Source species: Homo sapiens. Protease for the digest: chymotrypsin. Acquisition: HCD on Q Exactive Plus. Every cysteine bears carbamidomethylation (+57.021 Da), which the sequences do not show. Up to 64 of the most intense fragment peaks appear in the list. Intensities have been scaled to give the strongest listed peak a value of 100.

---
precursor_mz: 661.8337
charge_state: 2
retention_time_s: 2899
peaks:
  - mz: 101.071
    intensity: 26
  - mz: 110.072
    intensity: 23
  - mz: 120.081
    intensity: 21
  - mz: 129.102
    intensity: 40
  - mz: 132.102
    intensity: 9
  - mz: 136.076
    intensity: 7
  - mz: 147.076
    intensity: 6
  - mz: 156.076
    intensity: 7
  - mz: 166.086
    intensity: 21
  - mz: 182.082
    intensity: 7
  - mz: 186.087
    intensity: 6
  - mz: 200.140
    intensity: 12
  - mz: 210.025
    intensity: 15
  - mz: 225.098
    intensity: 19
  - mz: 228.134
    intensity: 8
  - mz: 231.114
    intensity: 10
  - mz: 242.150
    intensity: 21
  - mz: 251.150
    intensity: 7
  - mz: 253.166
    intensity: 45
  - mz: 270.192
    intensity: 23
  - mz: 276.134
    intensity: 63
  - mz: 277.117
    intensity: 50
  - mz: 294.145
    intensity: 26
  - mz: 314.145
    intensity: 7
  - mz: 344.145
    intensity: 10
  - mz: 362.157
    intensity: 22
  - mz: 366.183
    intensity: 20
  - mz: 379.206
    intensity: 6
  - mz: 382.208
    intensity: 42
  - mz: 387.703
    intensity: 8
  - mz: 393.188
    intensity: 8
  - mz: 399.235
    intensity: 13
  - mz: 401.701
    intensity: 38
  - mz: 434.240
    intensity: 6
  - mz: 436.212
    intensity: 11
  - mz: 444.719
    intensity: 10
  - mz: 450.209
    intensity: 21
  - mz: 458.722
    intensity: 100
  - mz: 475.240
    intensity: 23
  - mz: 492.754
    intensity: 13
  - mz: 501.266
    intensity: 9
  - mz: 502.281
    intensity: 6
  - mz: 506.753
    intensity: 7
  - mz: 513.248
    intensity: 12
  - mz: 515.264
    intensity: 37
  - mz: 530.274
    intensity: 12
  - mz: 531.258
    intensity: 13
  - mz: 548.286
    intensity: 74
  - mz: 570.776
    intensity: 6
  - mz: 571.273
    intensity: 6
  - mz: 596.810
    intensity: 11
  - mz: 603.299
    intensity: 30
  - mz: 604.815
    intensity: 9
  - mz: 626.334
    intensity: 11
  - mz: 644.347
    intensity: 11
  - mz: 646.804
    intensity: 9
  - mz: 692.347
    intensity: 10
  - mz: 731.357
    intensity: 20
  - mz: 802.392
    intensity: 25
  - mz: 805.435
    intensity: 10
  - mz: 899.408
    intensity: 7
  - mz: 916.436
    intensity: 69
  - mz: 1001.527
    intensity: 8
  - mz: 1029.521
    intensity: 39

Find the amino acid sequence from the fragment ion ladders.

The neutral mass calculated from the precursor m/z 661.8337 and charge 2+ is 1321.653 Da.

b-ion ladder, read starting at the N-terminus, from a single proton (1.007):
b2 225.098: +224.091 = perhaps H + S (order unknown)
b3 362.157: +137.059 = H
b4 475.240: +113.083 = L/I
b5 603.299: +128.059 = Q
b6 731.357: +128.058 = Q
b7 802.392: +71.035 = A
b8 916.436: +114.044 = N
b9 1029.521: +113.085 = L/I
From the final b ion to the full peptide (MH+, water subtracted): 275.13 = perhaps F + Q, or K + M(+15.99) (order unknown)

What the steps support is [224.091 Da]HLQQANL[275.13 Da]; they leave the rest open. L is written for L/I.

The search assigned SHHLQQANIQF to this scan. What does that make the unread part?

224.091 = SH (calculated 224.091)
275.13 = QF (calculated 275.127)
Whole peptide: calculated 1321.653 Da, measured 1321.653.

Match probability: 0.99
Assigned peaks: 101.071: imm Q, 110.072: imm H, 120.081: imm F, 166.086: y1, 186.087: AN internal, 200.140: NI-CO internal, 225.098: b2, 228.134: NI internal, 242.150: LQ internal, 251.150: HL internal, 276.134: y2-H2O, 277.117: y2-NH3, 294.145: y2, 314.145: QAN internal, 344.145: b3-H2O, 362.157: b3, 366.183: b6(2+), 379.206: HLQ internal, 393.188: b7-NH3(2+), 401.701: b7(2+), 450.209: b8-NH3(2+), 458.722: b8(2+), 475.240: b4, 506.753: b9-NH3(2+), 515.264: b9(2+), 570.776: b10-NH3(2+), 571.273: b10-NH3(2+)+i, 603.299: b5, 731.357: b6, 802.392: b7, 899.408: b8-NH3, 916.436: b8, 1001.527: a9, 1029.521: b9